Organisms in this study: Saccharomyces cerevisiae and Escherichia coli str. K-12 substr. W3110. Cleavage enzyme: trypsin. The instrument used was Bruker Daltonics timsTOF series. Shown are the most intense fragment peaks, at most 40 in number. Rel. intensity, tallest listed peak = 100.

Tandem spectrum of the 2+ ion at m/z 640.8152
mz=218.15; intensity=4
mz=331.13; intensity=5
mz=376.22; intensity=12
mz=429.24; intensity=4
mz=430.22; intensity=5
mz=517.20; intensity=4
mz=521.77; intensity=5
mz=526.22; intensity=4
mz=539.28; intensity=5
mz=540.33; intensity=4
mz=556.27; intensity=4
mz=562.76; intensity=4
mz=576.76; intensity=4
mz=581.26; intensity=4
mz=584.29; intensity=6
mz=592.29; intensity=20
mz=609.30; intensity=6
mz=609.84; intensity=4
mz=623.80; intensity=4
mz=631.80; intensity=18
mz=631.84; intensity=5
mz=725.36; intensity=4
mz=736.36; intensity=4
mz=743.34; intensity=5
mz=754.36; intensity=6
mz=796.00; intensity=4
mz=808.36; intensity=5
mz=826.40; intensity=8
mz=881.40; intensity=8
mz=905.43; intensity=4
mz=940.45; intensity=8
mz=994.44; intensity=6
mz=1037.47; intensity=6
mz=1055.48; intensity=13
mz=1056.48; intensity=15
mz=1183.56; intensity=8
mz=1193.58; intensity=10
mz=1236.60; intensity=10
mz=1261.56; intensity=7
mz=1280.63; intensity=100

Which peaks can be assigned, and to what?
precursor = 1280.63, y10++ = 592.29, precursor-H2O++ = 631.80, y9 iso1 = 1056.48, y9 = 1055.48, y4 = 376.22, y8 = 940.45, y7 = 826.40, y10 = 1183.56, y9-H2O = 1037.47, y5 = 539.28, b7 = 905.43, b5 = 556.27, int DNTW = 517.20, y6 = 725.36, y2 = 218.15

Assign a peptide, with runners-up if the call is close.
- PKDNTWYTGAK - very strong

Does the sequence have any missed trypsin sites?
1 missed: after K2.

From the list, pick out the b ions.
b5 and b7.